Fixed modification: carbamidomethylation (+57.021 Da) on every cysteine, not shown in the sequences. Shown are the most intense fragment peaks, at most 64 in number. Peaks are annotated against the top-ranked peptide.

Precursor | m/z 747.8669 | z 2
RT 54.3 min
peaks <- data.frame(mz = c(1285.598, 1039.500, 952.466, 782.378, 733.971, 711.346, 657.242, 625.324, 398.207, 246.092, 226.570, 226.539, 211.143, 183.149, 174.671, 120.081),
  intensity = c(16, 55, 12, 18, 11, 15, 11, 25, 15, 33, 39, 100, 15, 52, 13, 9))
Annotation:
  782.378 y8
  952.466 y10
  1039.500 y11
  625.324 y13^2
  246.092 b2
Matches: {"MNPISGIASEGYAGK": 0.90}
Formula: C64H103N17O22S; Calculated mass: 1493.7184 Da; Explained intensity: 33%; Cleavages seen: 4 of 14; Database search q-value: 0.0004; Observed mass: 1493.719 Da; Residues whose order the peaks leave open: M1-N2, P3-I4, G6-I7, A8-K15

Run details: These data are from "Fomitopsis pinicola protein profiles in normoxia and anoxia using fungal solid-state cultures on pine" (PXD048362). The sample is from Fomitopsis pinicola. The peptides result from digestion with trypsin. Recorded on Orbitrap Exploris 480.